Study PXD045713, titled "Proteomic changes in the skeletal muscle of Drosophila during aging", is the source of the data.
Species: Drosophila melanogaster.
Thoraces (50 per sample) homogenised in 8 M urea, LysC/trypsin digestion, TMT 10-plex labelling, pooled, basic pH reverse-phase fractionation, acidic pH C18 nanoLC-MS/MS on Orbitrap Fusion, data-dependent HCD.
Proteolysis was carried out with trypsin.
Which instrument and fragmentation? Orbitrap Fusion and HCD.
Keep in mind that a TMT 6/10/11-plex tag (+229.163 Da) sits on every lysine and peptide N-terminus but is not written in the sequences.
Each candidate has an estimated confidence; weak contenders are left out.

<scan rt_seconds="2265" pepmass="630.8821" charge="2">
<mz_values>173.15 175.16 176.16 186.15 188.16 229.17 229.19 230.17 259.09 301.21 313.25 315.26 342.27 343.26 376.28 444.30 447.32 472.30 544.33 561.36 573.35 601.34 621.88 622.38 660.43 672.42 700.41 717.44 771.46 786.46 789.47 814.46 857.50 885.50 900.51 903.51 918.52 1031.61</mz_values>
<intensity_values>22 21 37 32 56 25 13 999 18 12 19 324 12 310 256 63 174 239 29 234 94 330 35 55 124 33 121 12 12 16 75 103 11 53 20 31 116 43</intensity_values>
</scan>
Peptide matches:
1. IEEVNAK 99%
Chemical formula: C50[13C]8H99N11[15N]2O17
Monoisotopic mass: 1259.7491 Da
Error: +0.4 ppm
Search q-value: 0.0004
Species: Drosophila melanogaster
Precursor neutral mass: 1259.750 Da
Fragment ions: 230.17 is cleaved tag, 259.09 is int. EE, 315.26 is a1, 343.26 is b1, 376.28 is y1, 444.30 is a2, 447.32 is y2, 472.30 is b2, 544.33 is y3-17, 561.36 is y3, 573.35 is a3, 601.34 is b3, 621.88 is precursor-18^2, 622.38 is precursor-17^2, 660.43 is y4, 672.42 is a4, 700.41 is b4, 771.46 is y5-18, 786.46 is a5, 789.47 is y5, 814.46 is b5, 857.50 is a6, 885.50 is b6, 900.51 is y6-18, 918.52 is y6